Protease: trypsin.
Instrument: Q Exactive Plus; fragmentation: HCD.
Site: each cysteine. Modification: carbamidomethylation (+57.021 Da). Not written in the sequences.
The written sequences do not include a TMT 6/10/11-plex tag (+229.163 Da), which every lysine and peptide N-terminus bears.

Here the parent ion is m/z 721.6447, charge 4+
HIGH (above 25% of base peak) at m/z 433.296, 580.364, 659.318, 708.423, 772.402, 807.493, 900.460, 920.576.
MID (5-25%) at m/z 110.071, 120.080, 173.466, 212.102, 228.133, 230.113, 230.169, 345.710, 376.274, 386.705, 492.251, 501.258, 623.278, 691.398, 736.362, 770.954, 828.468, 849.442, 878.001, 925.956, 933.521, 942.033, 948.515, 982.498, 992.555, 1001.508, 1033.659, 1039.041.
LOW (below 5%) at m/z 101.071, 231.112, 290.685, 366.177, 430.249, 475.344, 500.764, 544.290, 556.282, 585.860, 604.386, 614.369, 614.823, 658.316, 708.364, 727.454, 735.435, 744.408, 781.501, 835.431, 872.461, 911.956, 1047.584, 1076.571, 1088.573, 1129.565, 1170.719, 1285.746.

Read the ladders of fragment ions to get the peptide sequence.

The precursor ion (m/z 721.6447, charge 4+) has a neutral mass of 2882.550 Da.

y ions in order from the C-terminus, measured from water plus a proton (19.018):
y1 376.274: +357.256 = K(+229.16)
y2 433.296: +57.022 = G
y3 580.364: +147.068 = F
y4 708.423: +128.059 = Q
y5 807.493: +99.070 = V
y6 920.576: +113.083 = L/I
y7 1033.659: +113.083 = L/I
y8 1170.719: +137.060 = H
y9 1285.746: +115.027 = D
Remaining mass between the last y ion and MH+: 1597.81 = an unresolved gap

b ions in order from the N-terminus, measured from a proton (1.007):
b2 430.249: +429.242 = a gap that could be A + E, after taking off the terminal +229.16
b ion 544.290: +114.041 = perhaps N, or G + G
b ion 659.318: +115.028 = D
b ion 772.402: +113.084 = L/I
b ion 900.460: +128.058 = Q
b ion 1001.508: +101.048 = T
b ion 1129.565: +128.057 = Q

Between the cleavages of b 1129.565 and y 1285.746, by the precursor mass: 469.25 = an unresolved gap

That gives [429.242][114.041]DLQTQ[469.25]DHLLVQFGK; these steps do not settle the rest. L is written for L/I.

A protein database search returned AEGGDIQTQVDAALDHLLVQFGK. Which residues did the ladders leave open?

429.242: (tmt)-AE, 429.243 by calculation
114.041: GG, 114.043 by calculation
469.25: VDAAL, 469.254 by calculation
Whole peptide: calculated 2882.554 Da, measured 2882.550.

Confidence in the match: high, 99%
Annotation: 376.27: y1; 433.30: y2; 580.36: y3; 290.69: y3++; 708.42: y4; 807.49: y5; 920.58: y6; 1033.66: y7; 1170.72: y8; 585.86: y8++; 1285.75: y9; 735.44: y11++; 770.95: y12++; 828.47: y13++; 878.00: y14++; 942.03: y15++; 992.56: y16++; 430.25: b2; 544.29: b4; 659.32: b5; 772.40: b6; 900.46: b7; 1001.51: b8; 1129.57: b9; 925.96: b16++; 982.50: b17++; 1039.04: b18++; 1088.57: b19++; 691.40: y4-NH3; 933.52: y15-NH3++; 1047.58: y17-H2O++; 744.41: a6; 872.46: a7; 212.10: int. QT-H2O; 228.13: int. QV; 230.11: int. QT; 366.18: int. LDH; 101.07: imm(Q); 110.07: imm(H); 120.08: imm(F); 230.17: whole tag